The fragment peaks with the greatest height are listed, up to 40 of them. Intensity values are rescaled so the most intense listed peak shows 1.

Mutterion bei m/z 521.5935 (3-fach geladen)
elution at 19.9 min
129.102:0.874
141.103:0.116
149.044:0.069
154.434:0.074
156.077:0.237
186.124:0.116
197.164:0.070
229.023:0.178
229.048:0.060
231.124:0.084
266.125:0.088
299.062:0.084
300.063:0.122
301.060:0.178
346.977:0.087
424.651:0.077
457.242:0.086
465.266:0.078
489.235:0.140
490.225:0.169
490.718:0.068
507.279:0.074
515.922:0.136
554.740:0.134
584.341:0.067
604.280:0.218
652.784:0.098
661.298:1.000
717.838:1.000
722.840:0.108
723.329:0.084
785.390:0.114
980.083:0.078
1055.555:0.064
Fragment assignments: 490.225 (y9(2+)), 515.922 (prec-NH3(3+)), 554.740 (y10(2+)), 584.341 (b5), 604.280 (y11(2+)), 652.784 (y12-NH3(2+)), 661.298 (y12(2+)), 717.838 (y13(2+))
What it could be:
- KLNVEGTERGSC[+57.0215]GR (90%)
Modified residues: carbamidomethylation on C12
Chemical formula: C61H107N23O23S
Precursor mass error: -2.8 ppm
Intensity explained: 45%
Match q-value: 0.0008
Organism: Homo sapiens

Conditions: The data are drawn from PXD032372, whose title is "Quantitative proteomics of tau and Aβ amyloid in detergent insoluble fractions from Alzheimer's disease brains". Material from Homo sapiens was analysed. Experimental condition: material: frontal cortex; clinical group: Alzheimer's disease. For digestion, Lys-N was used. For these measurements the instrument was Orbitrap Eclipse and fragmentation was done by HCD.